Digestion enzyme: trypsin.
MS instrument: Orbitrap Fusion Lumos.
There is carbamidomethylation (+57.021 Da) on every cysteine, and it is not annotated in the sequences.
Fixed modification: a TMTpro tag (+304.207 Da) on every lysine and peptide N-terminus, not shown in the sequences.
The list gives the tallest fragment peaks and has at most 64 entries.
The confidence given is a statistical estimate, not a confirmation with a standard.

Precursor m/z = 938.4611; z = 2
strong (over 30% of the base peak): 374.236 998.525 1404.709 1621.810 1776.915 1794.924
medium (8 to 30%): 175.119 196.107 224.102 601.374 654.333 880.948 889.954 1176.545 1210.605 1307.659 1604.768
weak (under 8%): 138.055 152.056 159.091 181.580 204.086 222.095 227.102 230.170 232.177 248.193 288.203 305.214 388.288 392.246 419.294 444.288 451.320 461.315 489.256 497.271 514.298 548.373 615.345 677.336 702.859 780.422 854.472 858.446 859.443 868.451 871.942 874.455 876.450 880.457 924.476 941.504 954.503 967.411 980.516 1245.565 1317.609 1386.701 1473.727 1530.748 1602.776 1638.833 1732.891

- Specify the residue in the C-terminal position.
  Arginine, written R.

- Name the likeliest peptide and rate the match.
  - S[Phospho]PPPDGSPAATPEIR: 0.99

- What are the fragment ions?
  998.525: y10
1404.709: y14
1307.659: y13
175.119: y1
1210.605: y12
654.333: y13^2+
854.472: y8
288.203: y2
305.214: tag ion
514.298: y4
1386.701: y14-H2O
497.271: y4-NH3
780.422: b5-H3PO4
702.859: y14^2+
615.345: y5
980.516: y10-H2O
924.476: b7-H3PO4
941.504: y9

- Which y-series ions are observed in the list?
  y1, y2, y4, y5, y8, y9, y10, y12, y13 and y14.

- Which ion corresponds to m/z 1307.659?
  For m/z 1307.659, the assignment is y13: the last 13 residues (PPDGSPAATPEIR), charge 1+.

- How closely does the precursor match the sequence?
  The theoretical value, m/z 938.4623, yields a relative error of -1.3 ppm.

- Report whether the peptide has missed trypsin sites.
  Zero missed sites.